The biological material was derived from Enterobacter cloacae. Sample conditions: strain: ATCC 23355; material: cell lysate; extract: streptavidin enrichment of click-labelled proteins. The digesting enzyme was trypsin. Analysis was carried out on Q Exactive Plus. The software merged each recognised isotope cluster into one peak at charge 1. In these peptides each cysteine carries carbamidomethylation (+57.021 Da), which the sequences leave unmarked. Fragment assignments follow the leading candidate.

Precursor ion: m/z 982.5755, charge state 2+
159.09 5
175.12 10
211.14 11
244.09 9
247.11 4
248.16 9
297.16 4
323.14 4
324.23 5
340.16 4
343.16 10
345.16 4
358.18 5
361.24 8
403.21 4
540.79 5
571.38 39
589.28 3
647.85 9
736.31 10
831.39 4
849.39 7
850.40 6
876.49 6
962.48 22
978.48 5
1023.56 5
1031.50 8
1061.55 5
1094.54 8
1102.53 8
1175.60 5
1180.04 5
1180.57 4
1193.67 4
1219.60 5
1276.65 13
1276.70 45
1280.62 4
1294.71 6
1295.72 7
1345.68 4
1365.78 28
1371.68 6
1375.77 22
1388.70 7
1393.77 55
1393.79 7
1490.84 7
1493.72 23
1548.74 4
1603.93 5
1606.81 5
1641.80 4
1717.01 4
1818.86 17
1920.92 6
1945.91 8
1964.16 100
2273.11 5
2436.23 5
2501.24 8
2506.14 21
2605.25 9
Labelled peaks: y2 +TK at 248.16; y3 +I at 361.24; y5 +PL at 571.38; b7 at 876.49; b8 +F at 1023.56; b9²⁺ +G at 540.79; b10 +L at 1193.67; b11 +T at 1294.71; b11²⁺ at 647.85; b12 +V at 1393.77; b13 +P at 1490.84; b14 +L at 1603.93; b15 +I at 1717.01; b11-H2O at 1276.70; b12-H2O at 1375.77; a12 at 1365.78; parent at 1964.16; internal PLI at 324.23; b11 iso1 at 1295.72
Potential peptides: {"RLHQNQVFGLTVPLITK": "near certain, 99%"}
Modified residues: none
Explained intensity: 53%
Bond coverage: 9 of 16
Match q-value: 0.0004
Protein's organism: Enterobacter cloacae
Order not shown by the fragments: R1-V7, T16-K17